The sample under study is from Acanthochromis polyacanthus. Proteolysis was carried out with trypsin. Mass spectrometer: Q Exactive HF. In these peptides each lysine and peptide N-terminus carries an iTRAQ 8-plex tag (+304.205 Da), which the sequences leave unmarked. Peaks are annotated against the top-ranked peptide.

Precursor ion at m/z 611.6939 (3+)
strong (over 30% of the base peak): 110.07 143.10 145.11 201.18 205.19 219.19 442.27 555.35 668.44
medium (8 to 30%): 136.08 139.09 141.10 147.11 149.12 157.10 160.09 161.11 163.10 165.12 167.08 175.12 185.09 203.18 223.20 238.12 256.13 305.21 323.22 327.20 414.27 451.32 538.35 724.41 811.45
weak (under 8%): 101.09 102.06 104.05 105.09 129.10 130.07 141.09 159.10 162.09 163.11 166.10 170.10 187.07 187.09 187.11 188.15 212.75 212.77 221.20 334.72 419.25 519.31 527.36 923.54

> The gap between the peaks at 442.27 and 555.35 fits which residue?
The gap equals 113.08 and corresponds to leucine or isoleucine (L/I), which has a residue mass of 113.08.

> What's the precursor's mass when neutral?
Take the m/z, subtract 1.00728, multiply what remains by 3, and you get 1832.060 Da.

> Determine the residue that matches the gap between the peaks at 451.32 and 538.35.
Taking the difference yields 87.03, in agreement with serine (S), residue mass 87.03.

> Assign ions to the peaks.
102.06 -> imm(E); 110.07 -> imm(H); 238.12 -> int(PSA-H2O); 256.13 -> int(PSA); 305.21 -> tag ion; 334.72 -> b3++; 414.27 -> a1; 442.27 -> b1; 451.32 -> y1; 527.36 -> a2; 538.35 -> y2; 555.35 -> b2; 668.44 -> b3; 724.41 -> y4; 811.45 -> y5

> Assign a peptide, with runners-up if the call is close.
HLLPSAVSGESK [very strong]

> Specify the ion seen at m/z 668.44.
The signal at m/z 668.44 is annotated b3: the first 3 residues (HLL), charge 1+.

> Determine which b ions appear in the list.
b1, b2 and b3.

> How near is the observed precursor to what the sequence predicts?
The calculated m/z equals 611.6945; accordingly, the error equals -1.0 ppm.

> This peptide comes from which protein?
14-3-3 protein epsilon (YWHAE, A0A3Q1F165), residues 113 to 124.